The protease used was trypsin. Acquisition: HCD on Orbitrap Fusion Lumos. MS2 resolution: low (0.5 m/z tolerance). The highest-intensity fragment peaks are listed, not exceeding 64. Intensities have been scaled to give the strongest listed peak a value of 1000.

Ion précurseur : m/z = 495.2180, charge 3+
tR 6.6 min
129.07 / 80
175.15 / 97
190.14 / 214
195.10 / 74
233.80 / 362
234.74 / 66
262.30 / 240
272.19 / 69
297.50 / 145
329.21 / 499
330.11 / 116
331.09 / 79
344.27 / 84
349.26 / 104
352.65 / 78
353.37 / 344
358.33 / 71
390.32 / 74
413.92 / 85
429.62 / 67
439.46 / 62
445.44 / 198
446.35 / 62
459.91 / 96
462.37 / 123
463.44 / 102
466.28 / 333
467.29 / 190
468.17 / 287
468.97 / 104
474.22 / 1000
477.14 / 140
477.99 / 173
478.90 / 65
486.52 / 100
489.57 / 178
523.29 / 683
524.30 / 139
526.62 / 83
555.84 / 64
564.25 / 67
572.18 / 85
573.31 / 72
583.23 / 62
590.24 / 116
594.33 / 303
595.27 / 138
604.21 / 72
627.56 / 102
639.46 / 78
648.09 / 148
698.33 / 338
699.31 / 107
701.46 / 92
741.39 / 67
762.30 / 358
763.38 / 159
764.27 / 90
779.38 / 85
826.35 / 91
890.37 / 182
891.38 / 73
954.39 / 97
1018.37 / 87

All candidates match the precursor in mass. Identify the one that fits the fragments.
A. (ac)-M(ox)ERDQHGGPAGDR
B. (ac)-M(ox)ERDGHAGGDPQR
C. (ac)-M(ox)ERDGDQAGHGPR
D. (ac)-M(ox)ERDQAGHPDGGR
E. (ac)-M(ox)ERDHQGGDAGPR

C

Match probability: 98%
Peak identities:
m/z 175.15: y(1)
m/z 190.14: b(1)
m/z 233.80: y(4)²⁺
m/z 262.30: y(5)²⁺
m/z 272.19: y(2)
m/z 329.21: y(3)
m/z 466.28: y(4)
m/z 489.57: precursor-H2O³⁺
m/z 523.29: y(5)
m/z 524.30: y(5) iso1
m/z 572.18: b(4)-H2O
m/z 583.23: y(11)²⁺
m/z 590.24: b(4)
m/z 594.33: y(6)
m/z 595.27: y(6) iso1
m/z 648.09: y(12)²⁺
m/z 762.30: b(6)
m/z 763.38: b(6) iso1
m/z 890.37: b(7)
m/z 891.38: b(7) iso1
m/z 1018.37: b(9)